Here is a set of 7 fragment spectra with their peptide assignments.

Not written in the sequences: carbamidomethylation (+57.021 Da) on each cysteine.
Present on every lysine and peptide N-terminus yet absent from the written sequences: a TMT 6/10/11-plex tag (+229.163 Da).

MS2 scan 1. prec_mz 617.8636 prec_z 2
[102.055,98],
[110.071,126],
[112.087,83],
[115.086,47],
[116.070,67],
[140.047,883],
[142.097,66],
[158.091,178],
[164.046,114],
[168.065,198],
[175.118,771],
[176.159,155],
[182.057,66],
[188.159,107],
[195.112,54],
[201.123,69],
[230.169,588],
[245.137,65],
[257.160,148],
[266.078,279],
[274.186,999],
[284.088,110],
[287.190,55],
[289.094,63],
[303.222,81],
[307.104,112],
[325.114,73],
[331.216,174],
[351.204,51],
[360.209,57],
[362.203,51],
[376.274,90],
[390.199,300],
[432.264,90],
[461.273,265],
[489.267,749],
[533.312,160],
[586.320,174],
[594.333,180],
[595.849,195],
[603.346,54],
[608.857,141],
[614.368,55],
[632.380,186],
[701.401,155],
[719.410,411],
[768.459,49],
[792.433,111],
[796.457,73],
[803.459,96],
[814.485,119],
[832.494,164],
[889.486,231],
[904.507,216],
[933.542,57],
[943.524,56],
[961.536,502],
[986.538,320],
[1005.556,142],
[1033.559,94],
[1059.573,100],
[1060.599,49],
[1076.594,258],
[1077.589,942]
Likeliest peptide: TTTVSIEVR
How sure: 99%
Could also be: n/a
Annotation:
102.055 → imm. E
112.087 → imm. R-NH3
158.091 → y1-NH3
175.118 → y1
230.169 → tag ion
257.160 → y2-NH3
274.186 → y2
303.222 → a1
331.216 → b1
432.264 → b2
533.312 → b3
586.320 → y5-NH3
603.346 → y5
608.857 → precursor-H2O(2+)
614.368 → b4-H2O
632.380 → b4
701.401 → b5-H2O
719.410 → b5
803.459 → y7
814.485 → b6-H2O
832.494 → b6
904.507 → y8
933.542 → a7
943.524 → b7-H2O
961.536 → b7
1060.599 → b8

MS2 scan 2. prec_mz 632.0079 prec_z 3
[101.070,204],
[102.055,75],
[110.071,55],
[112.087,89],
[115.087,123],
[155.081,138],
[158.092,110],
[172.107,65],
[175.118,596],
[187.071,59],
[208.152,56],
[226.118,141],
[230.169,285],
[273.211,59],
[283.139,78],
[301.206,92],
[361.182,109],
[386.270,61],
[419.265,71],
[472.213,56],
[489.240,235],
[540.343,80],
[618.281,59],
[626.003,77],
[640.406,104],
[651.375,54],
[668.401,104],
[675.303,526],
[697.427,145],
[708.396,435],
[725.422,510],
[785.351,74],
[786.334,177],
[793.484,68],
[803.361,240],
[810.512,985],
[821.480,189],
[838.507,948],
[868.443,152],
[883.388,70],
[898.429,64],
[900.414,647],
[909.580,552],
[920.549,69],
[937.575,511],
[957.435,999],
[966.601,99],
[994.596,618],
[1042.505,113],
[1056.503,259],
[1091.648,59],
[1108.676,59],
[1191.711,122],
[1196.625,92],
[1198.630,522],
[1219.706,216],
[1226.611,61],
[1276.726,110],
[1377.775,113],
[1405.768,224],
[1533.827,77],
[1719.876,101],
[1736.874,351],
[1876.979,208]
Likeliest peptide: RGPQGLVGPQGEQGER
How sure: 99%
Could also be: n/a
Annotation:
101.070 → imm. Q
102.055 → imm. E
112.087 → imm. R-NH3
155.081 → internal GP
158.092 → y1-NH3
175.118 → y1
187.071 → internal GE
226.118 → internal PQ
230.169 → tag ion
283.139 → internal GPQ
361.182 → y3
386.270 → b1
472.213 → y4-NH3
489.240 → y4
540.343 → b3
618.281 → y5
626.003 → precursor-H2O(3+)
640.406 → a4
651.375 → b4-NH3
668.401 → b4
675.303 → y6
697.427 → a5
708.396 → b5-NH3
725.422 → b5
785.351 → y7-H2O
786.334 → y7-NH3
803.361 → y7
810.512 → a6
821.480 → b6-NH3
838.507 → b6
883.388 → y8-NH3
900.414 → y8
909.580 → a7
920.549 → b7-NH3
937.575 → b7
957.435 → y9
966.601 → a8
994.596 → b8
1056.503 → y10
1091.648 → b9
1191.711 → a10
1219.706 → b10
1226.611 → y12
1276.726 → b11
1377.775 → a12
1405.768 → b12
1533.827 → b13
1719.876 → b15

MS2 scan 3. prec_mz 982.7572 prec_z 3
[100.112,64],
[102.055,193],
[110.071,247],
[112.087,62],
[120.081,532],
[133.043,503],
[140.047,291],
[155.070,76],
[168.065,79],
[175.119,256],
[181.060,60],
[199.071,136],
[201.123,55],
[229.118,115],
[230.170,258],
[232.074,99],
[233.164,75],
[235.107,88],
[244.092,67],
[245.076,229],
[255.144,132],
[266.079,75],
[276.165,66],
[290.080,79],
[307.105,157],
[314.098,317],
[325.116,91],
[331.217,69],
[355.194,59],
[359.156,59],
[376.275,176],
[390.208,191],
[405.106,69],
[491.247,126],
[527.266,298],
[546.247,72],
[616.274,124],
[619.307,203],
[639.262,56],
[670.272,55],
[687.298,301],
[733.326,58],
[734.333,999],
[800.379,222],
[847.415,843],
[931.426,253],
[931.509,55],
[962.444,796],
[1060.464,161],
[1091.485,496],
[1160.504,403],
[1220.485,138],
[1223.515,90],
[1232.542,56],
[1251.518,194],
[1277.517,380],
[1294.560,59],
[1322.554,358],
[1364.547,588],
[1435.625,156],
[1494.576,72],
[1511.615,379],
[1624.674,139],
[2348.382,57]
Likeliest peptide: TCQDLDECALFSGCEMLCHNTR
How sure: 99%
Could also be: n/a
Annotation:
102.055 → imm. E
110.071 → imm. H
112.087 → imm. R-NH3
120.081 → imm. F
133.043 → imm. C(cam)
175.119 → y1
201.123 → internal DL-CO
229.118 → internal DL
230.170 → tag ion
232.074 → internal CA
235.107 → internal FS
244.092 → internal QD
245.076 → internal DE
276.165 → y2
290.080 → internal EC
331.217 → b1
390.208 → y3
405.106 → internal DEC
491.247 → b2
527.266 → y4
619.307 → b3
639.262 → y10(2+)
670.272 → y5-NH3
687.298 → y5
734.333 → b4
800.379 → y6
847.415 → b5
931.426 → y7
962.444 → b6
1060.464 → y8
1091.485 → b7
1220.485 → y9
1223.515 → a8
1251.518 → b8
1277.517 → y10
1294.560 → a9
1322.554 → b9
1364.547 → y11
1435.625 → b10
1494.576 → y12-NH3
1511.615 → y12

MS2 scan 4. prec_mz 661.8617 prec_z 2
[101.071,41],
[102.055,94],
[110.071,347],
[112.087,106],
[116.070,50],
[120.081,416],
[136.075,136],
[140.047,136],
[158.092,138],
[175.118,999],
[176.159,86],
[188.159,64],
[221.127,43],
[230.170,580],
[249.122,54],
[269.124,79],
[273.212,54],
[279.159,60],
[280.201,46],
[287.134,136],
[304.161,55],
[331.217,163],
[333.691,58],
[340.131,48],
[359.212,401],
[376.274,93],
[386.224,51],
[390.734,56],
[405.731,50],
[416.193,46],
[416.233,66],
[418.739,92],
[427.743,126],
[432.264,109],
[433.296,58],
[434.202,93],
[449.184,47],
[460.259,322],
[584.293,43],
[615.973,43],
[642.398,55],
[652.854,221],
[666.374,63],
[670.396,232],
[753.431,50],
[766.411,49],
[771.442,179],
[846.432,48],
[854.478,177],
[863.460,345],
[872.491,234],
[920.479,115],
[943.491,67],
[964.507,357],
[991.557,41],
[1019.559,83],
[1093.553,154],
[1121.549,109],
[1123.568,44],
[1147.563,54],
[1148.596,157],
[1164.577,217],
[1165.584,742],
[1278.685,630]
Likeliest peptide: ETPLTTFER
How sure: 99%
Could also be: n/a
Annotation:
102.055 → imm. E
112.087 → imm. R-NH3
120.081 → imm. F
158.092 → y1-NH3
175.118 → y1
221.127 → internal TF-CO
230.170 → tag ion
249.122 → internal TF
287.134 → y2-NH3
304.161 → y2
331.217 → a1
359.212 → b1
432.264 → a2
434.202 → y3-NH3
460.259 → b2
642.398 → a4
652.854 → precursor-H2O(2+)
670.396 → b4
753.431 → b5-H2O
766.411 → y6
771.442 → b5
846.432 → y7-NH3
854.478 → b6-H2O
863.460 → y7
872.491 → b6
964.507 → y8
991.557 → a7
1019.559 → b7
1148.596 → b8

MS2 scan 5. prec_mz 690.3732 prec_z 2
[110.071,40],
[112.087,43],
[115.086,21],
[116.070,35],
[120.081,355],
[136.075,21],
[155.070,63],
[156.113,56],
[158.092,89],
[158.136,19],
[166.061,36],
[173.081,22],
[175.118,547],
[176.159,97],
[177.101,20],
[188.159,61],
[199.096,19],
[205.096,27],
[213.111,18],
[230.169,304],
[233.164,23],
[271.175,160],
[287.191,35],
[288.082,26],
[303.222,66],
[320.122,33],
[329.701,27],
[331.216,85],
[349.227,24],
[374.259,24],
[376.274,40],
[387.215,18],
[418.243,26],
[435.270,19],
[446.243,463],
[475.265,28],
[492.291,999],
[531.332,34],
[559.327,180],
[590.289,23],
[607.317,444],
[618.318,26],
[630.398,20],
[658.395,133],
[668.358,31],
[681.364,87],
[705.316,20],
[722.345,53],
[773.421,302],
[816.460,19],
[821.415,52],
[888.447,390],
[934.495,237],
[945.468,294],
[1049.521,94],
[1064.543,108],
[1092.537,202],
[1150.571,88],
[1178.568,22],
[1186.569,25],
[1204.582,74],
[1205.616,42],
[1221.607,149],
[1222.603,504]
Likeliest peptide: TDIVDDGFIR
How sure: 99%
Could also be: n/a
Annotation:
112.087 → imm. R-NH3
120.081 → imm. F
158.092 → y1-NH3
175.118 → y1
177.101 → internal GF-CO
205.096 → internal GF
230.169 → tag ion
271.175 → y2-NH3
288.082 → internal DDG
303.222 → a1
320.122 → internal DGF
331.216 → b1
435.270 → y3
446.243 → b2
475.265 → y4-NH3
492.291 → y4
531.332 → a3
559.327 → b3
590.289 → y5-NH3
607.317 → y5
630.398 → a4
658.395 → b4
681.364 → precursor-H2O(2+)
705.316 → y6-NH3
722.345 → y6
773.421 → b5
821.415 → y7
888.447 → b6
934.495 → y8
945.468 → b7
1049.521 → y9
1064.543 → a8
1092.537 → b8
1205.616 → b9

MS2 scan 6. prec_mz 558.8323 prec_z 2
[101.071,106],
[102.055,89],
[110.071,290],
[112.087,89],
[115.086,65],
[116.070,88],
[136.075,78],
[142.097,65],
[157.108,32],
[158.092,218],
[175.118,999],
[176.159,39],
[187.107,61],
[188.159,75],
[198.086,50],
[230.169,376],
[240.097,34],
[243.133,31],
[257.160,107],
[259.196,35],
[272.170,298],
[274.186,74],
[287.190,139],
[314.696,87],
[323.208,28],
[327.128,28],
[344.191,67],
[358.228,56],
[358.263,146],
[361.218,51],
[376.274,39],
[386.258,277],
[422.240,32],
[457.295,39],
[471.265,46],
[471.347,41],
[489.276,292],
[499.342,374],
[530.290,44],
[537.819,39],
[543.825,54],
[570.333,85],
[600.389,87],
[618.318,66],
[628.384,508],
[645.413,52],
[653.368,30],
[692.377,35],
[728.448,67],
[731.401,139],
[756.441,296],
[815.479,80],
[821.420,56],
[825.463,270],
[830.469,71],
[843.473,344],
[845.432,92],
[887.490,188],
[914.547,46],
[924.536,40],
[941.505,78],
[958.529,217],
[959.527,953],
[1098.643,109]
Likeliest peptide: GVLEQSVR
How sure: 99%
Could also be: n/a
Annotation:
101.071 → imm. Q
102.055 → imm. E
112.087 → imm. R-NH3
157.108 → y1-H2O
158.092 → y1-NH3
175.118 → y1
187.107 → internal SV
230.169 → tag ion
243.133 → internal LE
257.160 → y2-NH3
259.196 → a1
274.186 → y2
287.190 → b1
344.191 → y3-NH3
358.263 → a2
361.218 → y3
386.258 → b2
471.265 → y4-H2O
471.347 → a3
489.276 → y4
499.342 → b3
600.389 → a4
618.318 → y5
628.384 → b4
728.448 → a5
731.401 → y6
756.441 → b5
815.479 → a6
825.463 → b6-H2O
830.469 → y7
843.473 → b6
924.536 → b7-H2O

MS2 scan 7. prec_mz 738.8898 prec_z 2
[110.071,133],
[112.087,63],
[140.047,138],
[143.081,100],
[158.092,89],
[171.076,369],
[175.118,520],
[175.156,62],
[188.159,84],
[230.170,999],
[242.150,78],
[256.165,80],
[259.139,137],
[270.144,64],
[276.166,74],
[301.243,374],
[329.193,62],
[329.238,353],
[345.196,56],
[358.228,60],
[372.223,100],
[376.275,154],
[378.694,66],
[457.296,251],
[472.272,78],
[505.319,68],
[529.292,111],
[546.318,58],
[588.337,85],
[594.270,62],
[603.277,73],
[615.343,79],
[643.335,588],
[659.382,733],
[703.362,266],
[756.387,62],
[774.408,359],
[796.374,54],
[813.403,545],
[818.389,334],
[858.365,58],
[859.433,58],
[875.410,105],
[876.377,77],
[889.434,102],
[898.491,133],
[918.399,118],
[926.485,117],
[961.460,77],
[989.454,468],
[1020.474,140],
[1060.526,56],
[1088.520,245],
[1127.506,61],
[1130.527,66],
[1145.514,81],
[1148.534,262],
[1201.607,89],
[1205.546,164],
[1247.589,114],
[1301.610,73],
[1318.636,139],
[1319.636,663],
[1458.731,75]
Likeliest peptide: VQMDDGNVLTR
How sure: 99%
Could also be: n/a
Annotation:
112.087 → imm. R-NH3
158.092 → y1-NH3
175.118 → y1
230.170 → tag ion
259.139 → y2-NH3
276.166 → y2
301.243 → a1
329.238 → b1
372.223 → y3-NH3
457.296 → b2
588.337 → b3
659.382 → y6
703.362 → b4
774.408 → y7
818.389 → b5
875.410 → b6
889.434 → y8
961.460 → a7
989.454 → b7
1020.474 → y9
1060.526 → a8
1088.520 → b8
1130.527 → y10-H2O
1148.534 → y10
1201.607 → b9

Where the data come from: This one is from Nematostella vectensis. The study defines the extracellular matrix proteome (matrisome) of the sea anemone Nematostella vectensis and how it changes across life stages. Decellularized mesoglea from planula larvae (3 dpf), primary polyps (10 dpf) and adults was analysed in biological triplicates by TMT9plex quantitative proteomics with high pH fractionation. Protease: trypsin. Mass spectrometer used: Q Exactive.